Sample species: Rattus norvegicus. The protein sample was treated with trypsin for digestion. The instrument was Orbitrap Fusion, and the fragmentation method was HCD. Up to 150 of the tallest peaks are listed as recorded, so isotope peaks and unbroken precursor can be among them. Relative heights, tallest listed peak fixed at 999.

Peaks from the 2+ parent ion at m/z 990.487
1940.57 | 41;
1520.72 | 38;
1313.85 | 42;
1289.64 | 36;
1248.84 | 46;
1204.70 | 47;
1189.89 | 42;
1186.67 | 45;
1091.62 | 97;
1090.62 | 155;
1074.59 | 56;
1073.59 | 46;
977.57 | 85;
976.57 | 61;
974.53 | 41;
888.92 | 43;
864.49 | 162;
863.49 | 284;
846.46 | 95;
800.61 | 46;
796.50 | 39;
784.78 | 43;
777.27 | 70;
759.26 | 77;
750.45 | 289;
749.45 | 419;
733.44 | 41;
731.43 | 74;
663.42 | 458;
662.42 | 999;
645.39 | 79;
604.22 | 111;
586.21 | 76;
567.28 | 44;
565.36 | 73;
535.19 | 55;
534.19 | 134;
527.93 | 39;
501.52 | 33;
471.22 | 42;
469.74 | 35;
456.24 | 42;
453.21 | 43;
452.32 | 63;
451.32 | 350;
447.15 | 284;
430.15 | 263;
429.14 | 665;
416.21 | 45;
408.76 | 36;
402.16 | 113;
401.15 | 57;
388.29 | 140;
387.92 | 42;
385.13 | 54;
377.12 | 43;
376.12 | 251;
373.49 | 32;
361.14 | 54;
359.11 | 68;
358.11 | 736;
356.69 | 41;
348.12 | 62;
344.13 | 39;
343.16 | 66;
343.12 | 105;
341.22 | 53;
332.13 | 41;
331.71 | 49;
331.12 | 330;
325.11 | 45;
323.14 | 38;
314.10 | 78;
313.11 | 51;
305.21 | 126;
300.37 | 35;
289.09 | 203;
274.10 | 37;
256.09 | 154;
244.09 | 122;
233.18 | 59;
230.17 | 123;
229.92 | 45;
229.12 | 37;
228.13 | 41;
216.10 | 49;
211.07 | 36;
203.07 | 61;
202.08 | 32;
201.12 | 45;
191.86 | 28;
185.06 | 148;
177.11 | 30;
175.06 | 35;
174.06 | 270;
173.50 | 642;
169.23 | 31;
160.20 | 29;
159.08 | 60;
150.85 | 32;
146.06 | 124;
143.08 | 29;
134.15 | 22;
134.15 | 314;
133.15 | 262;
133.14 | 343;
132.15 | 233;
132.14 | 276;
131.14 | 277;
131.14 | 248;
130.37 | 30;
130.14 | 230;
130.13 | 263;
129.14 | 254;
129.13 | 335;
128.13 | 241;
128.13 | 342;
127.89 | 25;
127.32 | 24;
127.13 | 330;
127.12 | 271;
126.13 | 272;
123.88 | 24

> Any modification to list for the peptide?
Yep: acetylation on the N-terminus and a TMTpro tag on K15.

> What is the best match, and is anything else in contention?
  (+42.01)-MDSASQDINLNSPNK(+304.21): near certain, 99%

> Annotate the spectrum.
126.13 [reporter ion], 127.12 [reporter ion], 127.13 [reporter ion], 128.13 [reporter ion], 128.13 [reporter ion], 129.13 [reporter ion], 129.14 [reporter ion], 130.13 [reporter ion], 130.14 [reporter ion], 131.14 [reporter ion], 131.14 [reporter ion], 132.14 [reporter ion], 132.15 [reporter ion], 133.14 [reporter ion], 133.15 [reporter ion], 134.15 [reporter ion], 134.15 [reporter ion], 146.06 [a1], 159.08 [internal SA], 174.06 [b1], 175.06 [b1 M+1], 185.06 [internal DS-H2O], 201.12 [internal DI-CO], 202.08 [internal NS], 203.07 [internal DS], 216.10 [internal SQ], 228.13 [internal IN], 229.12 [internal DI], 244.09 [internal QD], 256.09 [internal DSA-H2O], 274.10 [internal DSA], 289.09 [b2], 305.21 [intact tag], 313.11 [internal SQD-H2O], 331.12 [internal SQD], 332.13 [internal SQD M+1], 341.22 [internal INL], 343.16 [internal DIN], 348.12 [a3], 358.11 [b3-H2O], 359.11 [b3-H2O M+1], 361.14 [internal DSAS], 376.12 [b3], 377.12 [b3 M+1], 402.16 [internal ASQD], 429.14 [b4-H2O], 430.15 [b4-H2O M+1], 447.15 [b4], 451.32 [y1], 452.32 [y1 M+1], 456.24 [internal DINL], 471.22 [internal QDIN], 534.19 [b5], 535.19 [b5 M+1], 565.36 [y2], 645.39 [y3-NH3], 662.42 [y3], 663.42 [y3 M+1], 731.43 [y4-H2O], 749.45 [y4], 750.45 [y4 M+1], 759.26 [b7-H2O], 777.27 [b7], 863.49 [y5], 864.49 [y5 M+1], 976.57 [y6], 1073.59 [y7-NH3], 1074.59 [y7-NH3 M+1], 1090.62 [y7], 1091.62 [y7 M+1], 1186.67 [y8-NH3]

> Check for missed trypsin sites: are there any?
No site was missed.

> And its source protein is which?
Tumor protein D54 (Tpd52l2, Q6PCT3), residues 1 to 15.

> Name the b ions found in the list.
b1, b2, b3, b4, b5 and b7.

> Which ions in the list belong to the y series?
y1, y2, y3, y4, y5, y6 and y7.